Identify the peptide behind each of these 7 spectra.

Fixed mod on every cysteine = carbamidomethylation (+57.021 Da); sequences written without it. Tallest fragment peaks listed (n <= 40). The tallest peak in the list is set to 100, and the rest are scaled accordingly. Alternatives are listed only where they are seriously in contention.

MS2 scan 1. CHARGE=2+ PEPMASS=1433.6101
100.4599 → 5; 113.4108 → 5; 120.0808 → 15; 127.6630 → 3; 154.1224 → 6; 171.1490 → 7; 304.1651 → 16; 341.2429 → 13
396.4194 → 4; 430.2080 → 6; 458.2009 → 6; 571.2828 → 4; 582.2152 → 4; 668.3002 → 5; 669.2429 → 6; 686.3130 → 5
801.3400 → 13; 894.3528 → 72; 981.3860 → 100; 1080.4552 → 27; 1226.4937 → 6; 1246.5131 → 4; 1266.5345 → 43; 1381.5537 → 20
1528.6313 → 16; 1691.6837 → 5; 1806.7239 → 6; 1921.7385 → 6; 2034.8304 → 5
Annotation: 582.2152 = y4, 669.2429 = y5, 894.3528 = y7, 981.3860 = y8, 1080.4552 = y9, 1266.5345 = y10, 1381.5537 = y11, 1528.6313 = y12, 1691.6837 = y13, 1806.7239 = y14, 1921.7385 = y15, 2034.8304 = y16, 1246.5131 = y20²⁺, 304.1651 = b3, 458.2009 = int(PSSW), 571.2828 = int(PSSWI), 686.3130 = int(PSSWID), 120.0808 = immonium F
Possible peptides: {"VGFAPSSWIDDYFDWVSPQSSCCR": "99%"}
Calculated monoisotopic mass: 2865.2163 Da
Bond coverage: 14 of 23
Protein match: NPC intracellular cholesterol transporter 1 (Npc1, O35604)
Precursor neutral mass: 2865.206 Da

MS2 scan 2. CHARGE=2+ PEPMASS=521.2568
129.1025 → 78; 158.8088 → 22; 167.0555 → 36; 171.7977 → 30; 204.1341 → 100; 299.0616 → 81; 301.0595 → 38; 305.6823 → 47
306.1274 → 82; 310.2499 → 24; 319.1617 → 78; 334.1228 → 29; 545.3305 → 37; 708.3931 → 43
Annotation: 204.1341 = y2, 319.1617 = y3, 545.3305 = y5, 708.3931 = y6, 334.1228 = b2, 129.1025 = y1-H2O, 306.1274 = a2
Possible peptides: {"M[+15.9949]WYLLDGK": "99%"}
Calculated monoisotopic mass: 1040.5001 Da
Bond coverage: 4 of 7
Protein match: Large ribosomal subunit protein uL13m (Mrpl13, Q9D1P0)
Precursor neutral mass: 1040.499 Da

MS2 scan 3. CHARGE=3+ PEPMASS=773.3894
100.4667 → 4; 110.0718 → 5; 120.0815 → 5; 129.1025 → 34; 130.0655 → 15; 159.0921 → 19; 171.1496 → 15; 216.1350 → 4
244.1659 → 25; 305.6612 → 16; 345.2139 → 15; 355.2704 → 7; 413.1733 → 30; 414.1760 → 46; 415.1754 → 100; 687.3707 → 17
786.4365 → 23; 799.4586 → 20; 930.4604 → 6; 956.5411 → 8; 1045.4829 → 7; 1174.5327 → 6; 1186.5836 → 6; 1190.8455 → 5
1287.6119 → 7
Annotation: 244.1659 = y2, 345.2139 = y3, 687.3707 = y6, 786.4365 = y7, 956.5411 = y9, 355.2704 = b3, 799.4586 = b7, 129.1025 = y1-H2O, 159.0921 = immonium W
Possible peptides: {"KLIDSLEWM[+15.9949]DDGLVNDITPK": "90%"}
Calculated monoisotopic mass: 2317.1512 Da
Bond coverage: 7 of 19
Protein match: Fatty acyl-CoA reductase 1 (Far1, Q922J9)
Precursor neutral mass: 2317.146 Da

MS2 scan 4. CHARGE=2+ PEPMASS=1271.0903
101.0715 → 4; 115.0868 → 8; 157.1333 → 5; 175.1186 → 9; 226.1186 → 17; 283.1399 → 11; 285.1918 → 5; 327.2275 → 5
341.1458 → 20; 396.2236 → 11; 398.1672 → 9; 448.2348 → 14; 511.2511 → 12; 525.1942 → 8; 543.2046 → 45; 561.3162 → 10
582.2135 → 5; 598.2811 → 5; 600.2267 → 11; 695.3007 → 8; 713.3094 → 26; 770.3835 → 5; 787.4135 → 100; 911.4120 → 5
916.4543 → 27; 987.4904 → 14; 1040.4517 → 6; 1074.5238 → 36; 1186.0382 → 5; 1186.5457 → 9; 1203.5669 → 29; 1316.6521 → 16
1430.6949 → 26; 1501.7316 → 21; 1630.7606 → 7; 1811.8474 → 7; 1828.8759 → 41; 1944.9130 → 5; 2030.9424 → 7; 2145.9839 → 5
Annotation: 175.1186 = y1, 448.2348 = y3, 561.3162 = y4, 787.4135 = y6, 916.4543 = y7, 987.4904 = y8, 1074.5238 = y9, 1203.5669 = y10, 1316.6521 = y11, 1430.6949 = y12, 1501.7316 = y13, 1630.7606 = y14, 1828.8759 = y16, 2030.9424 = y18, 1186.0382 = y21²⁺, 396.2236 = b4, 511.2511 = b5, 598.2811 = b6, 713.3094 = b7, 911.4120 = b9, 1040.4517 = b10, 770.3835 = y6-NH3, 1186.5457 = y10-NH3, 1811.8474 = y16-NH3, 695.3007 = b7-H2O, 226.1186 = int(PQ), 283.1399 = int(GPQ), 341.1458 = int(PQD), 398.1672 = int(GPQD), 543.2046 = int(PQDSD), 101.0715 = immonium Q
Possible peptides: {"LGPQDSDPTEANLESAEPELCIR": "99%"}
Calculated monoisotopic mass: 2540.1701 Da
Bond coverage: 17 of 22
Protein match: Inverted formin-2 (Inf2, Q0GNC1)
Precursor neutral mass: 2540.166 Da

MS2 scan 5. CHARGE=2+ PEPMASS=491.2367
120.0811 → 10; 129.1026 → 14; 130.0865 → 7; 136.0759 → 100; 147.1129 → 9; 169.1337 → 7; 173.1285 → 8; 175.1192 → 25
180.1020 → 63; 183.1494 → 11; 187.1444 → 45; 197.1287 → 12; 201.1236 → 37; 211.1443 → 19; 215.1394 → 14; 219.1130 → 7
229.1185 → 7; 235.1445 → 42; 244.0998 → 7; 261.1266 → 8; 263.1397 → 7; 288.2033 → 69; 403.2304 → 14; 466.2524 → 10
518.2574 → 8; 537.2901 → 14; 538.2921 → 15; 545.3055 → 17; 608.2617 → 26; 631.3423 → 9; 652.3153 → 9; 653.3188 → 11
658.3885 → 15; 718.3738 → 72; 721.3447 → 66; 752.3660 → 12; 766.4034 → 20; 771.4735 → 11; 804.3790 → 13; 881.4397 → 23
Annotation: 175.1192 = y1, 608.2617 = y4, 721.3447 = y5, 261.1266 = b2, 804.3790 = y6-CH4SO, 197.1287 = b2-CH4SO
Possible peptides: {"LM[+15.9949]LSCWR": "90%"}
Calculated monoisotopic mass: 980.4572 Da
Bond coverage: 3 of 6
Protein match: Discoidin domain-containing receptor 2 (Ddr2, Q62371)
Precursor neutral mass: 980.459 Da

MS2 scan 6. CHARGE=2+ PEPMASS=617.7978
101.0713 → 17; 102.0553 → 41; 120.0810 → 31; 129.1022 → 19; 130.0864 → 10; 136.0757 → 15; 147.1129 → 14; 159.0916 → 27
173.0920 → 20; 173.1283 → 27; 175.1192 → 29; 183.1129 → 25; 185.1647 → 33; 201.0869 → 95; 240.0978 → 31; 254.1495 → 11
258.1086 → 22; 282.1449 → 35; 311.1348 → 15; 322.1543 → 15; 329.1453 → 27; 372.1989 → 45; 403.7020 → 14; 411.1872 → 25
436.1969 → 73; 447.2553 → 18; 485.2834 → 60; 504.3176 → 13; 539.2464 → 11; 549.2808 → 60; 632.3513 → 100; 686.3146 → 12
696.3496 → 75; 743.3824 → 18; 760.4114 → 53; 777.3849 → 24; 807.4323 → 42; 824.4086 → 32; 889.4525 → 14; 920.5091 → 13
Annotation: 175.1192 = y1, 322.1543 = y2, 436.1969 = y3, 549.2808 = y4, 696.3496 = y5, 824.4086 = y6, 282.1449 = b3, 411.1872 = b4, 539.2464 = b5, 686.3146 = b6, 372.1989 = y3-CH4SO, 485.2834 = y4-CH4SO, 632.3513 = y5-CH4SO, 760.4114 = y6-CH4SO, 889.4525 = y7-CH4SO, 183.1129 = a2, 254.1495 = a3, 311.1348 = int(AEQ-H2O), 329.1453 = int(AEQ), 101.0713 = immonium Q, 102.0553 = immonium E, 120.0810 = immonium F
Possible peptides: {"[-17.0265]-QVAEQFLNM[+15.9949]R": "99%"}
Calculated monoisotopic mass: 1233.5812 Da
Bond coverage: 7 of 9
Protein match: Cytochrome b-c1 complex subunit 2, mitochondrial (Uqcrc2, Q9DB77)
Precursor neutral mass: 1233.581 Da

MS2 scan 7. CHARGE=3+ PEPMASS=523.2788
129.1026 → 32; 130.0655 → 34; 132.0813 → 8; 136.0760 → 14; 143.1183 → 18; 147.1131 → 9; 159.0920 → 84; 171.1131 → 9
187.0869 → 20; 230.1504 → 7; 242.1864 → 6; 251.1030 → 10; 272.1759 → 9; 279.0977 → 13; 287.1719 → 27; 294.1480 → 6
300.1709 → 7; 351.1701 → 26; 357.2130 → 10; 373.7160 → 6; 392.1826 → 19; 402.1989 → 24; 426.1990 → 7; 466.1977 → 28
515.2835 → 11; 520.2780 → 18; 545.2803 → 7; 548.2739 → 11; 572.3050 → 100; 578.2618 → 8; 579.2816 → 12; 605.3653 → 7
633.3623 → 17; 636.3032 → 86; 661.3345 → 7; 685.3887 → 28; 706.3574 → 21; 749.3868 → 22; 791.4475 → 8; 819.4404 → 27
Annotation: 147.1131 = y1, 294.1480 = y2, 351.1701 = y3, 466.1977 = y4, 579.2816 = y5, 636.3032 = y6, 749.3868 = y7, 242.1864 = b2, 357.2130 = b3, 520.2780 = b4, 633.3623 = b5, 819.4404 = b6, 129.1026 = y1-H2O, 230.1504 = y2-CH4SO, 287.1719 = y3-CH4SO, 402.1989 = y4-CH4SO, 515.2835 = y5-CH4SO, 572.3050 = y6-CH4SO, 685.3887 = y7-CH4SO, 605.3653 = a5, 791.4475 = a6, 143.1183 = int(LG-CO), 171.1131 = int(LG), 251.1030 = int(DY-CO), 272.1759 = int(LW-CO), 279.0977 = int(DY), 300.1709 = int(LW), 392.1826 = int(DYL), 578.2618 = int(DYLW), 136.0760 = immonium Y, 159.0920 = immonium W
Possible peptides: {"IKDYLWLGLDGM[+15.9949]K": "99%"}
Calculated monoisotopic mass: 1566.8116 Da
Bond coverage: 11 of 12
Protein match: Lanosterol synthase (Lss, Q8BLN5)
Precursor neutral mass: 1566.815 Da

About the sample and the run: Source organism: Mus musculus. Biotinylated probe pulldowns from NIH3T3 cell lysates; on-bead reduction, alkylation and trypsin digestion; C18 stage-tip desalting; TMT6/TMT10 labelling or label-free; Orbitrap Eclipse with real-time search and Q Exactive HF. Recorded for this sample: strain: NIH3T3; material: cell lysate; extract: biotinylated 20(S)-hydroxycholesterol probe pulldown. Digestion of the proteins employed trypsin. Spectra were acquired by HCD fragmentation.